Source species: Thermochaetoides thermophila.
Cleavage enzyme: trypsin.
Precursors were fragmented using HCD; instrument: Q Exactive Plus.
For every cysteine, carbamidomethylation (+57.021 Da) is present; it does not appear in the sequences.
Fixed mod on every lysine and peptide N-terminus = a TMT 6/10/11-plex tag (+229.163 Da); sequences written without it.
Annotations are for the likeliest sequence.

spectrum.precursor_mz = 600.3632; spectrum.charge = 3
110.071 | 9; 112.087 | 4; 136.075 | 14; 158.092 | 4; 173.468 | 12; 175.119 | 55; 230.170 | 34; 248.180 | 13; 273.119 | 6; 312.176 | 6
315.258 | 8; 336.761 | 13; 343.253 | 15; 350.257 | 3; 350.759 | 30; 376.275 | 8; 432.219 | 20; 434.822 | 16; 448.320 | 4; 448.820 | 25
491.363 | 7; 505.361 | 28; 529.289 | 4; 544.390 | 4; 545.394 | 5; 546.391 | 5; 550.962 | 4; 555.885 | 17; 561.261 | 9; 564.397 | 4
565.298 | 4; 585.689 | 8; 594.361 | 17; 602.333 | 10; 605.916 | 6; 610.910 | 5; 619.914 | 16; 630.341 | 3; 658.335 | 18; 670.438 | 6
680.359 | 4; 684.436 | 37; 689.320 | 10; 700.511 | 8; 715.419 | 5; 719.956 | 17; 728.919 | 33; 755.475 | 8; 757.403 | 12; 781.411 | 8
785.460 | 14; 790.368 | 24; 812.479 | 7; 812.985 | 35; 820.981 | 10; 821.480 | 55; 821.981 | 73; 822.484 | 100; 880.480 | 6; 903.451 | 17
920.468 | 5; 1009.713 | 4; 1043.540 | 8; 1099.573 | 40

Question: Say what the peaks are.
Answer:
175.119	y1
432.219	y4
561.261	y5
689.320	y6
790.368	y7
903.451	y8
1099.573	y10
728.919	y11^2
343.253	b1
700.511	b2
350.759	b2^2
448.820	b4^2
1009.713	b5
505.361	b5^2
555.885	b6^2
619.914	b7^2
684.436	b8^2
719.956	b9^2
755.475	b10^2
812.985	b11^2
158.092	y1-NH3
273.119	y2-NH3
610.910	b7-H2O^2
315.258	a1
594.361	p-H2O^3
112.087	immonium R-NH3
230.170	intact tag

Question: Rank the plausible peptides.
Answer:
- IKPVLTQEAADR | high

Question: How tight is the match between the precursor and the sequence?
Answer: The error is -2.3 ppm relative to the theoretical m/z of 600.3646.

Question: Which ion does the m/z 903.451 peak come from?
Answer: The peak at m/z 903.451 belongs to y8, i.e. the last 8 residues (LTQEAADR), charge 1+.

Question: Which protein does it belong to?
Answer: DNA replication licensing factor MCM3 (CTHT_0034110, G0S643, Chaetomium thermophilum), residues 588 to 599.